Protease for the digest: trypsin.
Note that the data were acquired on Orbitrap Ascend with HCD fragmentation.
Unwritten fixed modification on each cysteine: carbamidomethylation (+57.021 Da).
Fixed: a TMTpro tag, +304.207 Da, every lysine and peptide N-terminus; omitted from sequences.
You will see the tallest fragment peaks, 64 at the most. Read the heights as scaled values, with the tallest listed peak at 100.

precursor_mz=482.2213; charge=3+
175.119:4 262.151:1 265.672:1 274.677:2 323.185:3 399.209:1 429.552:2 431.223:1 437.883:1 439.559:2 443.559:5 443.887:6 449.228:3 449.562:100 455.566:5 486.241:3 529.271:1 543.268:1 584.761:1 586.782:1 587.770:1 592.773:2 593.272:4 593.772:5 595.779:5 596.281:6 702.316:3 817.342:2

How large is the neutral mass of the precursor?
Subtract 1.00728 from the m/z and multiply the result by 3: 1443.642 Da.

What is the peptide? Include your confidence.
S(ph)RDSESHSR
Reliability: high

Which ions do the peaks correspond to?
precursor-H3PO4³⁺ at 449.562, y1 at 175.119, y6 at 702.316, y4 at 486.241, b3-H3PO4²⁺ at 323.185, y7 at 817.342, b7-H3PO4²⁺ at 543.268, b2-H3PO4²⁺ at 265.672, b8-H3PO4²⁺ at 586.782, b5-H3PO4²⁺ at 431.223, y2 at 262.151, y3 at 399.209